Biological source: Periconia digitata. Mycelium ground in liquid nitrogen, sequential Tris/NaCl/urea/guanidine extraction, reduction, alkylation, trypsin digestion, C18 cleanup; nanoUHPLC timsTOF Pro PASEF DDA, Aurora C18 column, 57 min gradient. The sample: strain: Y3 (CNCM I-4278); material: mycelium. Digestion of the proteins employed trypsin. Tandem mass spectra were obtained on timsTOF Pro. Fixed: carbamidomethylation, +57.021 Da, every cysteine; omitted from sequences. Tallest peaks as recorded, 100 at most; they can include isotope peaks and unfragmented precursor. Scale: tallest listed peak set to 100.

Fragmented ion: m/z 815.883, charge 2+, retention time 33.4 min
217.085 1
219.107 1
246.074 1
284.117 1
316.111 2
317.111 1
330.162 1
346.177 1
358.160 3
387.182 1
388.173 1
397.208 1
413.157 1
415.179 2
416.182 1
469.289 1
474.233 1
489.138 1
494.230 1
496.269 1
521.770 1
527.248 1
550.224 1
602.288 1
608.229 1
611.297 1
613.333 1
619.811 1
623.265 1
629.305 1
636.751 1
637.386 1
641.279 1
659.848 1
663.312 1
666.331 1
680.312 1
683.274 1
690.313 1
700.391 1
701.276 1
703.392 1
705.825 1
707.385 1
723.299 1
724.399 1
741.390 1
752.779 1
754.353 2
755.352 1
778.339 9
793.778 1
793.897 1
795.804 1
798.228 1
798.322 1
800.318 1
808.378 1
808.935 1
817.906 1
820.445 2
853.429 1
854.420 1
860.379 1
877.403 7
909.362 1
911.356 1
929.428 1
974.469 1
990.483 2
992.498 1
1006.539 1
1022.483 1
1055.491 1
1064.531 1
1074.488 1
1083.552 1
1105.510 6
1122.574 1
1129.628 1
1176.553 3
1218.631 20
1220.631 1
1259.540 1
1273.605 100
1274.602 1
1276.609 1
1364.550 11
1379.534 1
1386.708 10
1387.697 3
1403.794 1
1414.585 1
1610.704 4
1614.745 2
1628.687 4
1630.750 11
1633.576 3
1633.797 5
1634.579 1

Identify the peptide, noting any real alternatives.
DEIPADIVDLCNEK
How sure: confident, 99%

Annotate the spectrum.
217.085 (a2), 330.162 (a3), 358.160 (b3), 397.208 (int(IPAD)), 550.224 (y4), 611.297 (int(PADIVD)), 623.265 (b6-H2O), 641.279 (b6), 663.312 (y5), 754.353 (b7), 755.352 (b7 isotope), 778.339 (y6), 853.429 (b8), 860.379 (y7-NH3), 877.403 (y7), 990.483 (y8), 1105.510 (y9), 1176.553 (y10), 1273.605 (y11), 1274.602 (y11 isotope), 1386.708 (y12), 1630.750 (parent)

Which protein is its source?
Elongation factor G, mitochondrial (MEF1, A0A9W4UIY5), residues 301 to 314.